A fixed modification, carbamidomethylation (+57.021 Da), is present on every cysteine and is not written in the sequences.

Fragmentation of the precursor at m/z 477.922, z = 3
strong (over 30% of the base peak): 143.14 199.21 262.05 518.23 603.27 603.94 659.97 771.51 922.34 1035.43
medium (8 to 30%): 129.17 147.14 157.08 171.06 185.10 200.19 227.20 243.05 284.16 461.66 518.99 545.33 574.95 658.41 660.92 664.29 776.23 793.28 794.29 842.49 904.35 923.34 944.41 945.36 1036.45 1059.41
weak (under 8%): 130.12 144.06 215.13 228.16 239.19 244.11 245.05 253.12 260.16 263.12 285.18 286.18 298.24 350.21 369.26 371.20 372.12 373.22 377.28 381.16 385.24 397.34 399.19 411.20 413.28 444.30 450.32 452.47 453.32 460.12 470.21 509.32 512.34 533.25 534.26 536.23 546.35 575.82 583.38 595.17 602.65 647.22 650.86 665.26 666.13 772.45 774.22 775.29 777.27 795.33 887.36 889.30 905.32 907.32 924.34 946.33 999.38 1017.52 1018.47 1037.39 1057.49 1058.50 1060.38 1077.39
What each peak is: y1 +K at 147.14, y2 +D at 262.05, y4 +RD at 533.25, y5 +M at 664.29, y6 +E at 793.28, y7 +E at 922.34, y7^2+ at 461.66, y8 +L at 1035.43, y8^2+ at 518.23, y9^2+ +L at 574.95, y10^2+ +G at 603.27, y11^2+ +L at 659.97, b2 +LL at 227.20, b3 +G at 284.16, y2-NH3 at 245.05, y5-NH3 at 647.22, y7-H2O at 904.35, a2 at 199.21, y5 iso1 at 665.26, y6 iso1 at 794.29, y7 iso1 at 923.34, y8 iso1 at 1036.45
Top hit: LLGLLEEMRDDK (prob. 99%)
PTMs: none; Elemental formula: C61H106N16O21S; Explained intensity: 51%; Bond coverage: 10 of 11; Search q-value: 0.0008; Protein match: Myosin-2 (MYH2, Q9UKX2); Position in protein: 775-786; Species: Homo sapiens; Stretches of unproven order: R9-D10

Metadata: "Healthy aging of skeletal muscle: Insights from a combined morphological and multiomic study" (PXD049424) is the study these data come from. The sample under study is from Homo sapiens. Experimental condition: material: skeletal muscle biopsy; clinical group: healthy (no neuromuscular disorder); extract: whole tissue protein lysate, tryptic digest. Protease used: trypsin. Note that the data were acquired on Orbitrap Fusion Lumos with HCD fragmentation. Fragments were measured at unit resolution, so match them within 0.5 m/z.